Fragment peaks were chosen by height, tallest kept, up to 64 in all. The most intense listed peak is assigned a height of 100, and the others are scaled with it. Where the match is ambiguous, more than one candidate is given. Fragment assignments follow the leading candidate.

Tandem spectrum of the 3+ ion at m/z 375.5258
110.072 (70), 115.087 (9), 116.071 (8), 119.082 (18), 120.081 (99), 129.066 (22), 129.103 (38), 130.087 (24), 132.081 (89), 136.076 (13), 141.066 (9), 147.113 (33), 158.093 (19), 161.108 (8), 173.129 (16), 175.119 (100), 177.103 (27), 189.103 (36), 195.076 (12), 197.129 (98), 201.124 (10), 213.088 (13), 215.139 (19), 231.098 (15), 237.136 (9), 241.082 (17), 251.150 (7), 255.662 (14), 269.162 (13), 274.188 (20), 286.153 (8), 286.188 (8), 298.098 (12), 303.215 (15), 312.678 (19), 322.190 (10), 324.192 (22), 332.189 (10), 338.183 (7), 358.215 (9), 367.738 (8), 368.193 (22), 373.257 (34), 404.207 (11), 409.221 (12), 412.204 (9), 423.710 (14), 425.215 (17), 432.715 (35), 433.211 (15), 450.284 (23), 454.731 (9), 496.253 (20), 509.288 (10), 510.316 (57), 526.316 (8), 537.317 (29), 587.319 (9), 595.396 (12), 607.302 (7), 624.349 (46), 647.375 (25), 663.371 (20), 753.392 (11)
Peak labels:
| m/z | ion |
|---|---|
| 120.08 | Imm-F |
| 129.10 | y1-H2O |
| 130.09 | y1-NH3 |
| 147.11 | y1 |
| 215.14 | a2 |
| 269.16 | y4^2 |
| 286.19 | y2-NH3 |
| 303.22 | y2 |
| 312.68 | y5^2 |
| 368.19 | y6-H2O^2 |
| 432.72 | y7-H2O^2 |
| 433.21 | y7-NH3^2 |
| 450.28 | y3 |
| 537.32 | y4 |
| 624.35 | y5 |
| 753.39 | y6 |
Call: ELEESSFRK
Certainty: 99%
Not ruled out: none close
Formula: C48H77N13O18; Error: +4.1 ppm; Bonds covered: 6 of 8; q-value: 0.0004; Protein: Insulin receptor (INSR, P06213); Protein positions: 722-730; Observed mass: 1123.556 Da; Stretches of unproven order: E1-E3

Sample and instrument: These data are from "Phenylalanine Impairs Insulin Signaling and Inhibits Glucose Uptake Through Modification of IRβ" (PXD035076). The sample originates from Homo sapiens. The study asks whether phenylalanine impairs insulin signalling by modifying the insulin receptor. FLAG-tagged insulin receptor was expressed in HepG2 cells grown without or with methyl-phenylalanine, immunoprecipitated and analysed by LC-MS/MS to detect phenylalanylation of lysine 1057/1079 of the receptor beta chain. Experimental condition: strain: HepG2; material: cells; genotype: ectopic expression of FLAG-tagged insulin receptor; extract: anti-FLAG immunoprecipitation of insulin receptor, on-bead trypsin digest. The digest was prepared with trypsin. The peptide ions were fragmented by HCD; the mass spectrometer was Orbitrap Fusion Lumos.